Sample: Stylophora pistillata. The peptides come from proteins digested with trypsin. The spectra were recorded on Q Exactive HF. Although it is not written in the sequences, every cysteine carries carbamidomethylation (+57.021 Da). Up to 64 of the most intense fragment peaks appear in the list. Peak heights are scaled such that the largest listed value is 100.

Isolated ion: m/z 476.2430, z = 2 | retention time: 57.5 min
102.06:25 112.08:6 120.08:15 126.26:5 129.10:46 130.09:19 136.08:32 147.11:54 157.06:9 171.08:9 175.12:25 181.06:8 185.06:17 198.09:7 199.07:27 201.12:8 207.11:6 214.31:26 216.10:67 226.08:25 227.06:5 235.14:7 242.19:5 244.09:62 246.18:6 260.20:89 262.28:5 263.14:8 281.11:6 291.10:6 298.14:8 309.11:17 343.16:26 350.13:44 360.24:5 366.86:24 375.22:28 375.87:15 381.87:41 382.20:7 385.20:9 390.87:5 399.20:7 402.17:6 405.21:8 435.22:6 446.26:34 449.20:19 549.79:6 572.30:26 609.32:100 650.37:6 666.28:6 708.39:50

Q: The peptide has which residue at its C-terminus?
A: Residue: lysine (K).

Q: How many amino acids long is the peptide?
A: 8 residues in total.

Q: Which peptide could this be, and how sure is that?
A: NEVYADLK, almost certain, 99%

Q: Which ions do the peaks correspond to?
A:
609.32	y5
260.20	y2
216.10	a2
244.09	b2
147.11	y1
708.39	y6
129.10	y1-H2O
350.13	YAD internal
446.26	y4
136.08	immonium Y
375.22	y3
343.16	b3
226.08	b2-H2O
102.06	immonium E
130.09	y1-NH3
449.20	VYAD internal
263.14	VY internal
235.14	VY-CO internal
242.19	y2-H2O
227.06	b2-NH3

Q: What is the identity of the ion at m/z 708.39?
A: Peak at m/z 708.39, assigned y6: the last 6 residues (VYADLK), charge 1+.

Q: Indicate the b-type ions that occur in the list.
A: b2 and b3.